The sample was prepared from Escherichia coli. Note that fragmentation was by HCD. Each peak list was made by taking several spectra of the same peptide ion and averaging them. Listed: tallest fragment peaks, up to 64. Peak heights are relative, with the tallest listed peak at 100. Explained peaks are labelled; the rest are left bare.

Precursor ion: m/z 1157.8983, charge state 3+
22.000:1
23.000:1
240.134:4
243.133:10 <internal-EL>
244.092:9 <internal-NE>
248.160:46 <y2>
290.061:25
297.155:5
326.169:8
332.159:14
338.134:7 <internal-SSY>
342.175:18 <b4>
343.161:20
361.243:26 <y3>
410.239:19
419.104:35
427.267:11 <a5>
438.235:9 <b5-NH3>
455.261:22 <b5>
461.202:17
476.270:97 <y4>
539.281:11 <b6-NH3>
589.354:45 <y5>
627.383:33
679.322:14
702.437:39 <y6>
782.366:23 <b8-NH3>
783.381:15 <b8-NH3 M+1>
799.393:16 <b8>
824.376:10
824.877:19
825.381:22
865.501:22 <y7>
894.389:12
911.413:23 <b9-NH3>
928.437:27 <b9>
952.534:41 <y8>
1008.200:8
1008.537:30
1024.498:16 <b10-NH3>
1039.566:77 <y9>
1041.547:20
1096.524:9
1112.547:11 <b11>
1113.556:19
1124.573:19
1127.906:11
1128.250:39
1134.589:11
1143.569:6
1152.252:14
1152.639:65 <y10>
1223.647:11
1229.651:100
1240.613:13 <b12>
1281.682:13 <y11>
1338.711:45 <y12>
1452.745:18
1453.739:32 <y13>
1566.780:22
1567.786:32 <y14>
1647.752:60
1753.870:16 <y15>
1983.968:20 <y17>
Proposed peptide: GGLNLTNEELAQTFTEWNN(deam)GELSSYLIDITK (prob. 0.85); or GGLNLTNEELAQTFTEWN(deam)NGELSSYLIDITK (prob. 0.15)
Mods: deamidation on N19
Theoretical neutral mass: 3470.6729 Da
Protein: 6-phosphogluconate dehydrogenase, decarboxylating (gnd, P00350)
Residues: 206-236
Protein's organism: Escherichia coli